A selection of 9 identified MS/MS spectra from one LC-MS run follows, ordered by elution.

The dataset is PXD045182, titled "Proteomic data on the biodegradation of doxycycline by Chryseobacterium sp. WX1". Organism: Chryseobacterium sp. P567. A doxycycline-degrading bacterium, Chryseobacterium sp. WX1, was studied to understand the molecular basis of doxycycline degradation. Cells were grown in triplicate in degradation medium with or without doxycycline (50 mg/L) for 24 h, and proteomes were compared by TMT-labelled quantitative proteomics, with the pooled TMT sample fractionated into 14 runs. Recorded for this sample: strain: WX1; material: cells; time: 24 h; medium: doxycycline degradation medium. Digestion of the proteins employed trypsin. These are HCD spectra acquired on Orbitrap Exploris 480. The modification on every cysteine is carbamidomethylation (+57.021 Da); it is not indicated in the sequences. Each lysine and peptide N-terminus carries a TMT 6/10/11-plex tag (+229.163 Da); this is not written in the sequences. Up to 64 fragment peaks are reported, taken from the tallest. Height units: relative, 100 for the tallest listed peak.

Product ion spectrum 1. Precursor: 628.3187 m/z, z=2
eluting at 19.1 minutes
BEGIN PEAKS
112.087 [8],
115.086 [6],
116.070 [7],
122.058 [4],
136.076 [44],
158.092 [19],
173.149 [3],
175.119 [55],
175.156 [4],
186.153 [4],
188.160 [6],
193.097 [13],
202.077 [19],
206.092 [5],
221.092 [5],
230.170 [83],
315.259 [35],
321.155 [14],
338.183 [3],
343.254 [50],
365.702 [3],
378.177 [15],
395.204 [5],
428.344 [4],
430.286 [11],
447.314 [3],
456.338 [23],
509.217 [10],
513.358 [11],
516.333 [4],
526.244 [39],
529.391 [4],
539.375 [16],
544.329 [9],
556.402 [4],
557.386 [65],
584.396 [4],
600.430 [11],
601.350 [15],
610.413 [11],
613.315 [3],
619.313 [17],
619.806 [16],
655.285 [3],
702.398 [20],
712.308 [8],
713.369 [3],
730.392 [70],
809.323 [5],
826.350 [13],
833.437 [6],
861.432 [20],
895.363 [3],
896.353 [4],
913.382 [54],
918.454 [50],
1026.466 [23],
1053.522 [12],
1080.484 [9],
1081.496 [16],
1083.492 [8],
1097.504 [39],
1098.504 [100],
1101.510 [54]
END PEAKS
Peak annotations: y1 +R (175.119), y2 +Y (338.183), y3 +G (395.204), y4 +M (526.244), y5 +E (655.285), y6 +G (712.308), y7 +N (826.350), y8 +S (913.382), b1 +L (343.254), b2 +S (430.286), b3 +N (544.329), b4 +G (601.350), b5 +E (730.392), b6 +M (861.432), b7 +G (918.454), y1-17 (158.092), y2-17 (321.155), y3-17 (378.177), y4-17 (509.217), y7-17 (809.323), y8-18 (895.363), y8-17 (896.353), b5-17 (713.369), a1 (315.259), a3 (516.333), a5 (702.398), a6 (833.437), parent-18^2 (619.313), parent-17^2 (619.806), internal GY-28 (193.097), internal GY (221.092), R-17 immonium (112.087), Y immonium (136.076), tag ion (230.170)
Match: LSNGEMGYR - firm, 99%
Mods: only the fixed ones
Molecular formula: C50[13C]4H87N14[15N]O17S

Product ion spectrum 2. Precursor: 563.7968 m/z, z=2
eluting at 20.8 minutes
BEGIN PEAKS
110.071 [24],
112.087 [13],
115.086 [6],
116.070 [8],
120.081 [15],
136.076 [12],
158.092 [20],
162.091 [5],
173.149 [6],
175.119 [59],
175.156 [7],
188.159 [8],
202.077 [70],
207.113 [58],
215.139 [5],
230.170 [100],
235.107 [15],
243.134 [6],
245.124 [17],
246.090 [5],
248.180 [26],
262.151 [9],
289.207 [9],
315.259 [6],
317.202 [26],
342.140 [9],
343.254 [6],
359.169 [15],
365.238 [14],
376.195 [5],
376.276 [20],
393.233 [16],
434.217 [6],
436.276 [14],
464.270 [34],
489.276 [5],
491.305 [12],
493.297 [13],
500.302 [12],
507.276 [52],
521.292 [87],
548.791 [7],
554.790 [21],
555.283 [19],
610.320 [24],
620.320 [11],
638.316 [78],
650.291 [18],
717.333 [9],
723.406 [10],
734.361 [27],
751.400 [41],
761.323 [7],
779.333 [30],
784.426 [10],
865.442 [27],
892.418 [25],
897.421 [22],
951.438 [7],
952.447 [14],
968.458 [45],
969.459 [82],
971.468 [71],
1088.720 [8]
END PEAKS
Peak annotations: y1 +R (175.119), y2 +S (262.151), y3 +N (376.195), y4 +L (489.276), y5 +M (620.320), y6 +N (734.361), b1 +Y (393.233), b2 +N (507.276), b3 +M (638.316), b4 +L (751.400), b5 +N (865.442), y1-17 (158.092), y2-17 (245.124), y3-17 (359.169), y6-17 (717.333), a1 (365.238), a3 (610.320), a4 (723.406), parent-18^2 (554.790), parent-17^2 (555.283), R-17 immonium (112.087), Y immonium (136.076), tag ion (230.170)
Match: YNMLNSR - firm, 99%
Mods: only the fixed ones
Molecular formula: C45[13C]4H80N13[15N]O14S

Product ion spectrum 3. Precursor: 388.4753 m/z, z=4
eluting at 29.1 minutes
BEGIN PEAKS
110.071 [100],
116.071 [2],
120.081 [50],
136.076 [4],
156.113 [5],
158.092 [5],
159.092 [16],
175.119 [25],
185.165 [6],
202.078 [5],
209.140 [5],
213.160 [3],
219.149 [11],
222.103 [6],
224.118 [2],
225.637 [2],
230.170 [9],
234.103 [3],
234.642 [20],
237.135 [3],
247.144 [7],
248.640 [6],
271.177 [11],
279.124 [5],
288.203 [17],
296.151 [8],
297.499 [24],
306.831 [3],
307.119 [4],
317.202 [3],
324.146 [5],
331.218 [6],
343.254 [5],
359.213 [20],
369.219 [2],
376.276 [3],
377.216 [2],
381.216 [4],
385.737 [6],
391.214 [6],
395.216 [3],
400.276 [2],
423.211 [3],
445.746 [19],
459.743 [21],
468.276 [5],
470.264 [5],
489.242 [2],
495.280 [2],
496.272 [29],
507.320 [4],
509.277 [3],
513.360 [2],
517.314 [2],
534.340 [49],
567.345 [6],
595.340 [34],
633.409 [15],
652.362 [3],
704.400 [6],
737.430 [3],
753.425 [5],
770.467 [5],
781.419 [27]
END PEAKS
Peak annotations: y1 +R (175.119), y2 +I (288.203), y4 +FV (534.340), y5 +V (633.409), y6 +H (770.467), y6^2 (385.737), b1 +E (359.213), b2 +H (496.272), b2^2 (248.640), b3 +V (595.340), b4 +W (781.419), b4^2 (391.214), b5^2 +H (459.743), b5^3 (306.831), b6^2 +V (509.277), y1-17 (158.092), y2-17 (271.177), y4-17 (517.314), y7-17^2 (470.264), a1 (331.218), a2 (468.276), a3 (567.345), a4 (753.425), internal VI-28 (185.165), internal HV-28 (209.140), internal VI (213.160), internal VF-28 (219.149), internal HV (237.135), internal VF (247.144), internal WH-28 (296.151), internal WH (324.146), internal HVW (423.211), H immonium (110.071), F immonium (120.081), W immonium (159.092), tag ion (230.170)
Match: EHVWHVFVIR - firm, 99%
Mods: only the fixed ones
Molecular formula: C72[13C]4H112N19[15N]O15

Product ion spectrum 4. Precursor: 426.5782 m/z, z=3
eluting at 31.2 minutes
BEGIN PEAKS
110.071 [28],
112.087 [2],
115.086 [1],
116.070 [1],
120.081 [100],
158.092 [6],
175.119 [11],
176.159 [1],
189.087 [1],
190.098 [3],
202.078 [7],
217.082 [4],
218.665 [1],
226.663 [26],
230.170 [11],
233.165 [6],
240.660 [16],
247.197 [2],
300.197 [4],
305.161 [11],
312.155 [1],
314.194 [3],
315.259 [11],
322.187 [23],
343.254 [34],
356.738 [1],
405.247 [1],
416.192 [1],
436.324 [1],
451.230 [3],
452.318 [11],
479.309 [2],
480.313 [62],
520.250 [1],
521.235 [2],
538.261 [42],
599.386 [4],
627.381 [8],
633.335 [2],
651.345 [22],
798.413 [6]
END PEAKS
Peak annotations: y1 +R (175.119), y2 +F (322.187), y3 +E (451.230), y4 +S (538.261), y5 +I (651.345), y6 +F (798.413), b1 +L (343.254), b2 +H (480.313), b2^2 (240.660), b3 +F (627.381), b3^2 (314.194), y1-17 (158.092), y2-17 (305.161), y4-18 (520.250), y4-17 (521.235), y5-18 (633.335), b5-18^2 (405.247), a1 (315.259), a2 (452.318), a3 (599.386), internal SE-28 (189.087), internal SE (217.082), H immonium (110.071), R-17 immonium (112.087), F immonium (120.081), tag ion (230.170)
Match: LHFISEFR - firm, 99%
Mods: only the fixed ones
Molecular formula: C58[13C]4H93N14[15N]O14

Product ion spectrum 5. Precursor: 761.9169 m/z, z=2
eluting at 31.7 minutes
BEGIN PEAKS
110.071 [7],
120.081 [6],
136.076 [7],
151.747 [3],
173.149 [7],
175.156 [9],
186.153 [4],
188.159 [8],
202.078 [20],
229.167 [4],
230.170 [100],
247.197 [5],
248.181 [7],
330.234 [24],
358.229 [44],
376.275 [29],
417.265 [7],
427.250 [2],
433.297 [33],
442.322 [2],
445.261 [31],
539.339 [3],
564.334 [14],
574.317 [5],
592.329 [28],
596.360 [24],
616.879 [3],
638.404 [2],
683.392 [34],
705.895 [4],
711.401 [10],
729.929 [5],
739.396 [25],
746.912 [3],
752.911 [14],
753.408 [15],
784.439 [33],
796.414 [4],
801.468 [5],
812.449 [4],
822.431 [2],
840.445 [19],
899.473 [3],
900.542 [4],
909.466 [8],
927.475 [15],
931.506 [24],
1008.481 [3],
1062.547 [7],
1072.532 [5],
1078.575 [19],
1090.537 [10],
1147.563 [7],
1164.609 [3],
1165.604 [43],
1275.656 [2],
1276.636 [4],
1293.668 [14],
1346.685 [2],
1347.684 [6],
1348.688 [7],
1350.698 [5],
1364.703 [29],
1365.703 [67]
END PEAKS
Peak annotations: y1 +K (376.275), y2 +G (433.297), y3 +Y (596.360), y4 +S (683.392), y5 +T (784.439), y6 +F (931.506), y7 +F (1078.575), y8 +S (1165.604), b1 +Q (358.229), b2 +S (445.261), b3 +F (592.329), b4 +F (739.396), b5 +T (840.445), b6 +S (927.475), b7 +Y (1090.537), b8 +G (1147.563), b2-18 (427.250), b3-18 (574.317), b5-18 (822.431), b6-18 (909.466), b7-18 (1072.532), a1 (330.234), a2 (417.265), a3 (564.334), a4 (711.401), a5 (812.449), a7 (1062.547), parent-18^2 (752.911), parent-17^2 (753.408), F immonium (120.081), Y immonium (136.076), tag ion (230.170)
Match: QSFFTSYGK - firm, 99%
Mods: only the fixed ones
Molecular formula: C66[13C]8H109N13[15N]2O19

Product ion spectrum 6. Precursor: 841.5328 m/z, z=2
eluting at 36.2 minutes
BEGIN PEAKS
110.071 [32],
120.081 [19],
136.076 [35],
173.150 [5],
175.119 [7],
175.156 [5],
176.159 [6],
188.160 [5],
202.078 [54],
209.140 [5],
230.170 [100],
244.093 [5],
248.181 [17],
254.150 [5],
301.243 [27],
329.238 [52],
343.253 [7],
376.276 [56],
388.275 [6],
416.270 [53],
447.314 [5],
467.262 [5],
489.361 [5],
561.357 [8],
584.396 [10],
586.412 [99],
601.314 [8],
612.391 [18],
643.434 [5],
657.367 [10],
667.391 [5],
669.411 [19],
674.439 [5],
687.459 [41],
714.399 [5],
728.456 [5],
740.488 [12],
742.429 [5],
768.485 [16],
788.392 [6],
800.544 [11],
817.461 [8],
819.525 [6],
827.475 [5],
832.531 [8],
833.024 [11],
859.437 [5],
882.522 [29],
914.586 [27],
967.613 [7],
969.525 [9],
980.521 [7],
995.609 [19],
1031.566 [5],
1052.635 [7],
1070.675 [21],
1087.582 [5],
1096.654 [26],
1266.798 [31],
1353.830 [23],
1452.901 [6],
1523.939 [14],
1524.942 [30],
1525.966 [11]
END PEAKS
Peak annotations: y1 +K (376.276), y2 +L (489.361), y3 +P (586.412), y4 +T (687.459), y5 +I (800.544), y6 +N (914.586), y8 +GV (1070.675), y10 +PV (1266.798), y11 +S (1353.830), b1 +V (329.238), b2 +S (416.270), b4 +PV (612.391), b5 +G (669.411), b6 +V (768.485), b7 +N (882.522), b8 +I (995.609), b9 +T (1096.654), a1 (301.243), a2 (388.275), a4 (584.396), a6 (740.488), a8 (967.613), parent-18^2 (832.531), parent-17^2 (833.024), internal PVG (254.150), internal PVGVN (467.262), tag ion (230.170)
Match: VSPVGVNITPLK - firm, 99%
Mods: only the fixed ones
Molecular formula: C72[13C]8H138N16[15N]2O20

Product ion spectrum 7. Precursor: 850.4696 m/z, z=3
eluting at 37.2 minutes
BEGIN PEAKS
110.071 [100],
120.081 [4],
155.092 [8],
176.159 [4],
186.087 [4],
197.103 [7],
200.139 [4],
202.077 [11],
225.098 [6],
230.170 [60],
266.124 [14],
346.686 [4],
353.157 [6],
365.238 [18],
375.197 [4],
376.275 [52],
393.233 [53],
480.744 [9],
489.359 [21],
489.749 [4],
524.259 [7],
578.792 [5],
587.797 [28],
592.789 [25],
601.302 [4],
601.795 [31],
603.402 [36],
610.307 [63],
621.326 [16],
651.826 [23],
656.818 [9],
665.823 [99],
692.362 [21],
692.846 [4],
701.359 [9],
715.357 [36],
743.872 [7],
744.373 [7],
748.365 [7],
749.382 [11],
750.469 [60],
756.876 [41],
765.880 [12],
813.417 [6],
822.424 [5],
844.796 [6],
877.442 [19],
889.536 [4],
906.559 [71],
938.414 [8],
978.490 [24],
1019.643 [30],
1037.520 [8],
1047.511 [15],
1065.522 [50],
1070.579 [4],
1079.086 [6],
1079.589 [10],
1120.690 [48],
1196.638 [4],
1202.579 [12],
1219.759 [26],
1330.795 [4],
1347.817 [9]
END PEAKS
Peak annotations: y1 +K (376.275), y2 +L (489.359), y3 +N (603.402), y4 +F (750.469), y6 +GV (906.559), y7 +L (1019.643), y8 +T (1120.690), y9 +V (1219.759), y10 +Q (1347.817), y18^2 (1079.086), b1 +Y (393.233), b3 +PM (621.326), b4 +A (692.362), b5 +G (749.382), b6 +Q (877.442), b7 +T (978.490), b8 +S (1065.522), b9 +H (1202.579), b9^2 (601.795), b10^2 +Q (665.823), b11^2 +V (715.357), b12^2 +T (765.880), b13^2 +L (822.424), y6-17 (889.536), y10-17 (1330.795), y18-17^2 (1070.579), b8-18 (1047.511), b9-18^2 (592.789), b10-18^2 (656.818), b12-18^2 (756.876), b13-18^2 (813.417), a1 (365.238), a8 (1037.520), parent-17^3 (844.796), internal GQ (186.087), internal SH-28 (197.103), internal SH (225.098), internal HQ (266.124), internal SHQ (353.157), H immonium (110.071), F immonium (120.081), tag ion (230.170), y18^2+i (1079.589)
Match: YPMAGQTSHQVTLGVFNLK - firm, 99%
Mods: only the fixed ones
Molecular formula: C110[13C]8H187N27[15N]2O31S

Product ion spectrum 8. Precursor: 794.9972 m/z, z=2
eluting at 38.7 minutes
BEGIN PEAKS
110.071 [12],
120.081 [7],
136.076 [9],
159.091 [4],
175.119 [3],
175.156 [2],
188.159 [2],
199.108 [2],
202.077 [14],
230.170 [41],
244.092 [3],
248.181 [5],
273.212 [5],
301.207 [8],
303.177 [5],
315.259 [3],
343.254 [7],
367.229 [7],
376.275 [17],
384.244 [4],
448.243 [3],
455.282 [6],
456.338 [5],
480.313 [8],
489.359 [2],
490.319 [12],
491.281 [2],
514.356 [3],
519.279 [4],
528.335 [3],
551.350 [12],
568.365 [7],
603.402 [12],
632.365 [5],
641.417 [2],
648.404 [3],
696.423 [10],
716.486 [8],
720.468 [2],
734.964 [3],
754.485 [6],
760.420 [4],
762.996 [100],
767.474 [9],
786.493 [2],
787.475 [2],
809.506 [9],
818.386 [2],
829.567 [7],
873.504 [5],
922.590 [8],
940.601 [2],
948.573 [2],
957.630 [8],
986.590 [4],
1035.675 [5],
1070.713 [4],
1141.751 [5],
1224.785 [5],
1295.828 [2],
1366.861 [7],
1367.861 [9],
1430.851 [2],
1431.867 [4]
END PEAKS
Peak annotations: y1 +K (376.275), y2 +N (490.319), y3 +I (603.402), y4 +I (716.486), y5 +L (829.567), y6 +Q (957.630), y7 +I (1070.713), y8 +A (1141.751), b1 +A (301.207), b2 +M[Oxidation] (448.243), b3 +A (519.279), b4 +I (632.365), b5 +Q (760.420), b6 +L (873.504), b7 +I (986.590), y6-17 (940.601), y9-64 (1224.785), b2-64 (384.244), b3-64 (455.282), b4-64 (568.365), b5-64 (696.423), b6-64 (809.506), b7-64 (922.590), b8-64 (1035.675), a1 (273.212), a3 (491.281), parent-64^2 (762.996), tag ion (230.170)
Match: AM[Oxidation]AIQLIINK - firm, 99%
Mods: oxidation on M2
Molecular formula: C66[13C]8H131N15[15N]2O18S

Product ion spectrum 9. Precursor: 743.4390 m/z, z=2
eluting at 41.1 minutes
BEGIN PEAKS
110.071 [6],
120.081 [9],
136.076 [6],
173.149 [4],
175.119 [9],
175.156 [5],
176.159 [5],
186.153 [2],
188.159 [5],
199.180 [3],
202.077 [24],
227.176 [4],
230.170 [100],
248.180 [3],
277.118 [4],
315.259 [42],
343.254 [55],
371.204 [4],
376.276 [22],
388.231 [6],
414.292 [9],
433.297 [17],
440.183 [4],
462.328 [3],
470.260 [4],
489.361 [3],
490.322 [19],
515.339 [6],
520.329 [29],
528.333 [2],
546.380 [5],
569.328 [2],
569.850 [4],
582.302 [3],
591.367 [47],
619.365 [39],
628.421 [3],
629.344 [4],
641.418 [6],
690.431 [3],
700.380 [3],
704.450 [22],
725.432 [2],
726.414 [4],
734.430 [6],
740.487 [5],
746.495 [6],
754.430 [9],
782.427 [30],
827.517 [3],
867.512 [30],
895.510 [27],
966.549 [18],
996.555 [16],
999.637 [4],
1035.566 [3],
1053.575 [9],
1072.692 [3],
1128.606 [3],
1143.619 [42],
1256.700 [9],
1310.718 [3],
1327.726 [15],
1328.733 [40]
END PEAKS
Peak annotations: y1 +K (376.276), y2 +G (433.297), y3 +S (520.329), y4 +A (591.367), y5 +L (704.450), y6 +Y (867.512), y7 +E (996.555), y8 +F (1143.619), b1 +I (343.254), b2 +F (490.322), b3 +E (619.365), b4 +Y (782.427), b5 +L (895.510), b6 +A (966.549), b7 +S (1053.575), b7-18 (1035.566), a1 (315.259), a2 (462.328), a4 (754.430), parent-18^2 (734.430), internal FE (277.118), internal FEY (440.183), F immonium (120.081), Y immonium (136.076), tag ion (230.170)
Match: IFEYLASGK - firm, 99%
Mods: only the fixed ones
Molecular formula: C65[13C]8H114N12[15N]2O18